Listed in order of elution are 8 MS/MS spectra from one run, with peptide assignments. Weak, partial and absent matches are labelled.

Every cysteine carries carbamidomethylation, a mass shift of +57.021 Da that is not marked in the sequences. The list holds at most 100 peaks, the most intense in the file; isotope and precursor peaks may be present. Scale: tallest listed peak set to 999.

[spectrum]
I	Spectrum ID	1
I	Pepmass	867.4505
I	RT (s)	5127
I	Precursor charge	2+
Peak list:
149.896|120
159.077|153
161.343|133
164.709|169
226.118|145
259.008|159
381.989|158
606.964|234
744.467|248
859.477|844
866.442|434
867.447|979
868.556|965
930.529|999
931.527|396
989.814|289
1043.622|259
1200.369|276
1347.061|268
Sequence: SAQSSETIAN[+0.9840]NTGILVK
Confidence: 0.80
Could also be: SAQSSETIANN[+0.9840]TGILVK (0.10)
These differ only in where the modification sits.
Identified fragments (best match): y7 (744.467) | y8 (859.477) | y9 (930.529) | y10 (1043.622) | b2 (159.077) | parent(2+) (867.447) | y9 isotope (931.527)

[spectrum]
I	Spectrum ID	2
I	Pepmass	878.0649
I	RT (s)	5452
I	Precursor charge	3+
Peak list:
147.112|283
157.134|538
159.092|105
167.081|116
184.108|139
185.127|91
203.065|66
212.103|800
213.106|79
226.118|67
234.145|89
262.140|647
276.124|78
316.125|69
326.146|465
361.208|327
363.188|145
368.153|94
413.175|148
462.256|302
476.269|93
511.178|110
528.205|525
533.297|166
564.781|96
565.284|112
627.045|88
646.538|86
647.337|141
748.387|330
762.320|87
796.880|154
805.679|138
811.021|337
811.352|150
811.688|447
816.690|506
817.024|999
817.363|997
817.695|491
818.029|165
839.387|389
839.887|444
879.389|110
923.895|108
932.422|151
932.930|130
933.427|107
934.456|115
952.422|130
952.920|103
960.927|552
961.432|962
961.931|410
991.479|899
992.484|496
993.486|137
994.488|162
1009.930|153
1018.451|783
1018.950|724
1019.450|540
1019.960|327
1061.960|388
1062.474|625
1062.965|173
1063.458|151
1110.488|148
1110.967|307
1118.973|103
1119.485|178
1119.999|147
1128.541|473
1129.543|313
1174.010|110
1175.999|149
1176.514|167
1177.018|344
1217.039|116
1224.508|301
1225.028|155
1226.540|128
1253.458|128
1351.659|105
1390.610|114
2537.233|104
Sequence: AIPNNSN[+0.9840]GWSGQNYHGWTNATVDK
Confidence: 0.98
Identified fragments: y1 (147.112) | y2 (262.140) | y3 (361.208) | y4 (462.256) | y5 (533.297) | y6 (647.337) | y7 (748.387) | y8 (934.456) | y9 (991.479) | y10 (1128.541) | y10(2+) (564.781) | y15(2+) (839.387) | y16(2+) (932.422) | y17(2+) (960.927) | y18(2+) (1018.451) | y19(2+) (1061.960) | y20(2+) (1118.973) | y21(2+) (1175.999) | y22(2+) (1224.508) | y22(3+) (816.690) | b2 (185.127) | y16-NH3(2+) (923.895) | y17-NH3(2+) (952.422) | y18-NH3(2+) (1009.930) | y20-NH3(2+) (1110.488) | b22-H2O(2+) (1177.018) | a2 (157.134) | int(PN-CO) (184.108) | int(SN[+0.9840]) (203.065) | int(PN) (212.103) | int(NNS) (316.125) | int(PNN) (326.146) | int(PNNS) (413.175) | int(PNNSN[+0.9840]) (528.205) | imm. W (159.092) | int(PN) isotope (213.106) | y10(2+) isotope (565.284) | y22(3+) isotope (817.024) | y22(3+) 2nd isotope (817.363) | y22(3+) 3rd isotope (817.695) | y15(2+) isotope (839.887) | y16(2+) isotope (932.930) | y16(2+) 2nd isotope (933.427) | y17-NH3(2+) isotope (952.920) | y17(2+) isotope (961.432) | y17(2+) 2nd isotope (961.931) | y9 isotope (992.484) | y9 2nd isotope (993.486) | y9 3rd isotope (994.488) | y18(2+) isotope (1018.950) | y18(2+) 2nd isotope (1019.450) | y18(2+) 3rd isotope (1019.960) | y10 isotope (1129.543)

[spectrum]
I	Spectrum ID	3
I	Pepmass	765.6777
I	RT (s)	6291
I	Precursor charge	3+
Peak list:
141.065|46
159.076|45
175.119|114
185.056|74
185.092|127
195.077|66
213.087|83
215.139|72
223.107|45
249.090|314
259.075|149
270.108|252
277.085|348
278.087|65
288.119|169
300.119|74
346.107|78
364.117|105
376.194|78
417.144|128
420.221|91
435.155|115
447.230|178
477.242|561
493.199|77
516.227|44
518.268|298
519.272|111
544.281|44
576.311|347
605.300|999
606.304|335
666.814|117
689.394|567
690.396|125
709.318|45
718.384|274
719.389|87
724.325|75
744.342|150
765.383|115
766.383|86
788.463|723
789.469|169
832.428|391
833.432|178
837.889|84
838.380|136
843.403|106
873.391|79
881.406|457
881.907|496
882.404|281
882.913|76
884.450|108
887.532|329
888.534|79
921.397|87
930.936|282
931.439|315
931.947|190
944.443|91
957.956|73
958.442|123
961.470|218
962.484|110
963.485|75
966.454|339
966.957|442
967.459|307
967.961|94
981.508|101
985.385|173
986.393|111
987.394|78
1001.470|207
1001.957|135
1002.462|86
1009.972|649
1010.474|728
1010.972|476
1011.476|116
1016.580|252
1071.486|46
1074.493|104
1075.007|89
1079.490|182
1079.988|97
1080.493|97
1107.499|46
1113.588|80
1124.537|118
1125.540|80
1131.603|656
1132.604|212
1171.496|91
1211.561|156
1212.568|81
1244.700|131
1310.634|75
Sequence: M[+15.9949]ESAVSNLDVSYENLSAANSR and a sodium ion in place of a proton (+21.982 Da), position not fixed by the fragments
Confidence: 0.90
Identified fragments: y1 (175.119) | y3 (376.194) | y4 (447.230) | y5 (518.268) | y6 (605.300) | y7 (718.384) | y8 (832.428) | y9 (961.470) | y10 (1124.537) | y11 (1211.561) | y12 (1310.634) | y13(2+) (724.325) | y15(2+) (837.889) | y16(2+) (881.406) | y17(2+) (930.936) | y18(2+) (966.454) | y19(2+) (1009.972) | y20(2+) (1074.493) | b2 (277.085) | b3 (364.117) | b4 (435.155) | b9 (985.385) | b11 (1171.496) | y9-NH3 (944.443) | y10-NH3 (1107.499) | b2-CH4SO (213.087) | b2-H2O (259.075) | b3-CH4SO (300.119) | b3-H2O (346.107) | b4-H2O (417.144) | b9-CH4SO (921.397) | a2 (249.090) | parent-CH4SO(3+) (744.342) | int(SA-H2O) (141.065) | int(SA) (159.076) | int(ESA-H2O) (270.108) | int(ESA) (288.119) | b2 isotope (278.087) | y5 isotope (519.272) | y6 isotope (606.304) | y7 isotope (719.389) | y8 isotope (833.432) | y16(2+) isotope (881.907) | y16(2+) 2nd isotope (882.404) | y16(2+) 3rd isotope (882.913) | y17(2+) isotope (931.439) | y17(2+) 2nd isotope (931.947) | y18(2+) isotope (966.957) | y18(2+) 2nd isotope (967.459) | y18(2+) 3rd isotope (967.961) | b9 isotope (986.393) | b9 2nd isotope (987.394) | y19(2+) isotope (1010.474) | y19(2+) 2nd isotope (1010.972) | y19(2+) 3rd isotope (1011.476) | y10 isotope (1125.540) | y11 isotope (1212.568)

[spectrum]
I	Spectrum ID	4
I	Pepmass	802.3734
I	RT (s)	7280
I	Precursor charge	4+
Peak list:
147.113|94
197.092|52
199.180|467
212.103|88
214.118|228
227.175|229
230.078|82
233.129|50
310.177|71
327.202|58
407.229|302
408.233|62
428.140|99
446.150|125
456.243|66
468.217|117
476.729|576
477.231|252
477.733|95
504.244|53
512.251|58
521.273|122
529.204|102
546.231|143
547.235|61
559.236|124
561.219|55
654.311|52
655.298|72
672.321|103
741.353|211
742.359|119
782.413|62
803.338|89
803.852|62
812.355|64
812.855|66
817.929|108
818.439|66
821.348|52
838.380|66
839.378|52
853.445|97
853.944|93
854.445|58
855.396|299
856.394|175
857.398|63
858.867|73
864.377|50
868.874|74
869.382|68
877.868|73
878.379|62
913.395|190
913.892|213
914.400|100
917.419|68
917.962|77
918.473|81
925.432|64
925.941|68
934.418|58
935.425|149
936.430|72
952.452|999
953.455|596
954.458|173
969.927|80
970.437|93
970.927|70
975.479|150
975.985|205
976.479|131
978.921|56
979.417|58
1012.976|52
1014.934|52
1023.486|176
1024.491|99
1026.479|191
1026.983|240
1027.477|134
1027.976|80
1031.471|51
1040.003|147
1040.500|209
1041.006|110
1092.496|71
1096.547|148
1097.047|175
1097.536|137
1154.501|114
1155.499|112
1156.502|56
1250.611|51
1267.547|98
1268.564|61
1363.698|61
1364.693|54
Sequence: ILNDSEIIDFADHHAGTMAMAPNGYNPYK with an M+1 precursor
Confidence: 0.99
Identified fragments: y1 (147.113) | y2 (310.177) | y3 (407.229) | y4 (521.273) | y6 (741.353) | y7 (855.396) | y8 (952.452) | y8(2+) (476.729) | y9 (1023.486) | y9(2+) (512.251) | y21(2+) (1154.501) | y25(3+) (917.419) | y28(3+) (1031.471) | b2 (227.175) | b4 (456.243) | b6 (672.321) | b17(2+) (925.432) | b19(2+) (1026.479) | y4-NH3 (504.244) | y7-NH3 (838.380) | y8-NH3 (935.425) | y8-NH3(2+) (468.217) | y18-H2O(2+) (978.921) | b6-H2O (654.311) | b6-NH3 (655.298) | a2 (199.180) | int(PN) (212.103) | int(ND) (230.078) | int(NDSE) (446.150) | int(PNGYN) (546.231) | y3 isotope (408.233) | y8(2+) isotope (477.231) | y8(2+) 2nd isotope (477.733) | int(PNGYN) isotope (547.235) | y6 isotope (742.359) | y7-NH3 isotope (839.378) | y7 isotope (856.394) | y7 2nd isotope (857.398) | b17(2+) isotope (925.941) | y8-NH3 isotope (936.430) | y8 isotope (953.455) | y8 2nd isotope (954.458) | y18-H2O(2+) isotope (979.417) | y9 isotope (1024.491) | b19(2+) isotope (1026.983) | b19(2+) 2nd isotope (1027.477) | b19(2+) 3rd isotope (1027.976)

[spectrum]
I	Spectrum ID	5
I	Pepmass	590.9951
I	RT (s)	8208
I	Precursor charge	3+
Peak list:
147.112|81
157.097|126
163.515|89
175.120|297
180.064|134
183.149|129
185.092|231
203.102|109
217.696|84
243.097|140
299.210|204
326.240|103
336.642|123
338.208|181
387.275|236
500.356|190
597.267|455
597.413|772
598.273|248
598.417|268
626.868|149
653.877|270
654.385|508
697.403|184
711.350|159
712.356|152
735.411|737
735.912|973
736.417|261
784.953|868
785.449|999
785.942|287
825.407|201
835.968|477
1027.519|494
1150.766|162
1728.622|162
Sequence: TTVYGVVGLDFPILVR with a sodium ion in place of a proton (+21.982 Da); the site is not settled
Confidence: 0.90
Identified fragments: y1 (175.120) | y3 (387.275) | y4 (500.356) | y5 (597.413) | y5(2+) (299.210) | y12(2+) (653.877) | y13(2+) (735.411) | y14(2+) (784.953) | b2 (203.102) | b10 (1027.519) | b2-H2O (185.092) | int(GV) (157.097) | y5 isotope (598.417) | y13(2+) isotope (735.912) | y13(2+) 2nd isotope (736.417) | y14(2+) isotope (785.449)

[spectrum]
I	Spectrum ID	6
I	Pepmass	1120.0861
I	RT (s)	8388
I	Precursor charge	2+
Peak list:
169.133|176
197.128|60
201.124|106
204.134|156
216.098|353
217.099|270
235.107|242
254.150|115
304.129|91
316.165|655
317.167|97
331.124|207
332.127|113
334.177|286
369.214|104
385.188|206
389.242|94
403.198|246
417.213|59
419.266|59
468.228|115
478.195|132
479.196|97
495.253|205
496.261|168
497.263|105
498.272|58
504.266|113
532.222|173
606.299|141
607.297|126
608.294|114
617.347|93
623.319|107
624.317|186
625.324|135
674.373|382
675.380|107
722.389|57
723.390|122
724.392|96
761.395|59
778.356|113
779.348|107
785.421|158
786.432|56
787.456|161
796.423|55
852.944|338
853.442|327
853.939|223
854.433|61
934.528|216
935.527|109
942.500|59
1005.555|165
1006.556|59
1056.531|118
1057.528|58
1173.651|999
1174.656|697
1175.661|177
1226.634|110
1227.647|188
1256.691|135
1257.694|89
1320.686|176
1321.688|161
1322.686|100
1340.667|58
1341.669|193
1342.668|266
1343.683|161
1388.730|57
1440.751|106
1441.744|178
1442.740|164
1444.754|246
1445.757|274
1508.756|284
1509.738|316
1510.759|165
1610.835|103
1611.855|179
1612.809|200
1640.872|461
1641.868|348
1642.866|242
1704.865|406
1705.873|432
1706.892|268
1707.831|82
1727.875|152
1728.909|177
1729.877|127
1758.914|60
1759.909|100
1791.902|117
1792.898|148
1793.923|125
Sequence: FSVLSPVGMM[+15.9949]PAAFLGLDLEK with an M+1 precursor
Confidence: 0.95
Identified fragments: y3 (389.242) | y4 (504.266) | y5 (617.347) | y6 (674.373) | y7 (787.456) | y8 (934.528) | y9 (1005.555) | y11 (1173.651) | y12 (1320.686) | y14 (1508.756) | y16 (1704.865) | y16(2+) (852.944) | y17 (1791.902) | b2 (235.107) | b3 (334.177) | y12-CH4SO (1256.691) | y14-CH4SO (1444.754) | y16-CH4SO (1640.872) | b2-H2O (217.099) | b3-H2O (316.165) | int(PVG) (254.150) | int(PVGM) (385.188) | int(PVGMM[+15.9949]) (532.222) | b3-H2O isotope (317.167) | y6 isotope (675.380) | y16(2+) isotope (853.442) | y16(2+) 2nd isotope (853.939) | y8 isotope (935.527) | y9 isotope (1006.556) | y11 isotope (1174.656) | y11 2nd isotope (1175.661) | y12-CH4SO isotope (1257.694) | y12 isotope (1321.688) | y12 2nd isotope (1322.686) | y14-CH4SO isotope (1445.757) | y16-CH4SO isotope (1641.868) | y16-CH4SO 2nd isotope (1642.866) | y16 isotope (1705.873) | y17 isotope (1792.898)

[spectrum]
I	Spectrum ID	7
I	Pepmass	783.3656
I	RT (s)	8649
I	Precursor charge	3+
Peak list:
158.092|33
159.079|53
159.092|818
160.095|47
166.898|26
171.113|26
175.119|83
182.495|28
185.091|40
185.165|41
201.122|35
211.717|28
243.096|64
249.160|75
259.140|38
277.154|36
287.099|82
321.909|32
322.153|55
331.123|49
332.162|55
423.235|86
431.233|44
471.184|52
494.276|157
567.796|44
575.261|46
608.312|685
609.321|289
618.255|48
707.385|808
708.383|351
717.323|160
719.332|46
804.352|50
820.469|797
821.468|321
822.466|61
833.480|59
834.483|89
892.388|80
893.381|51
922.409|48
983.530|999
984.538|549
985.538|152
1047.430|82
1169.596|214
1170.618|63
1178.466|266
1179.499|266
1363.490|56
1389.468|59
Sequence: GGGDPSFVSENMWYLVNAFTR with an M+1 precursor
Confidence: 0.99
Identified fragments: y1 (175.119) | y3 (423.235) | y4 (494.276) | y5 (608.312) | y6 (707.385) | y7 (820.469) | y8 (983.530) | b4 (287.099) | b6 (471.184) | b7 (618.255) | b8 (717.323) | b9 (804.352) | b11 (1047.430) | y1-NH3 (158.092) | y2-NH3 (259.140) | int(PS) (185.091) | int(YL-CO) (249.160) | int(YL) (277.154) | int(SEN) (331.123) | int(PSF) (332.162) | imm. W (159.092) | imm. W isotope (160.095) | y6 isotope (708.383) | y7 isotope (821.468) | y7 2nd isotope (822.466) | y8 isotope (984.538) | y8 2nd isotope (985.538)

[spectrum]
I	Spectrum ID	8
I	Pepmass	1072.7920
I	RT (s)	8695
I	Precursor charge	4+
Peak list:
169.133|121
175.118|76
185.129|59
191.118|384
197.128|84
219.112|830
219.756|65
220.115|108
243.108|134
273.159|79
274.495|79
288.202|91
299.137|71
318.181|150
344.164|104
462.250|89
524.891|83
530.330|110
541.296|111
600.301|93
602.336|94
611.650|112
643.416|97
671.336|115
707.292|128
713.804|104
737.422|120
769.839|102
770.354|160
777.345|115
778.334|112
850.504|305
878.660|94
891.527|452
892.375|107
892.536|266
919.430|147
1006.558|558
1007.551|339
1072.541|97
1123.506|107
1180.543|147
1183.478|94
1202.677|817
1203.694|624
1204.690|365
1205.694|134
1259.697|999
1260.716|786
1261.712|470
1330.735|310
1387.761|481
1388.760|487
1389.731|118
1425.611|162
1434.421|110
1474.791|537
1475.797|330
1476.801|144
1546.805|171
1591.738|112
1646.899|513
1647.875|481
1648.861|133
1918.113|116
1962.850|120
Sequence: AFVPTYTEDANYQNQLAVTDGNLITASGAGPVDFTLELLR with an M+3 precursor
Confidence: 0.85
Identified fragments: y1 (175.118) | y2 (288.202) | y4 (530.330) | y5 (643.416) | y7 (891.527) | y8 (1006.558) | y10 (1202.677) | y11 (1259.697) | y12 (1330.735) | y13 (1387.761) | y14 (1474.791) | b2 (219.112) | b3 (318.181) | a2 (191.118) | int(VP-CO) (169.133) | int(LA) (185.129) | int(VP) (197.128) | int(QN) (243.108) | int(PTYTED) (707.292) | b2 isotope (220.115) | y7 isotope (892.536) | y13 isotope (1388.760) | y14 isotope (1475.797) | y14 2nd isotope (1476.801)

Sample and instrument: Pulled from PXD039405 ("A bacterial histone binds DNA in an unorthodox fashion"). Conditions of this sample: organism: Bdellovibrio bacteriovorus; material: cells; extract: whole cell extract; method: Q Exactive, HCD, 120 min gradient. Proteins were digested with trypsin. For these spectra the fragmentation method was HCD.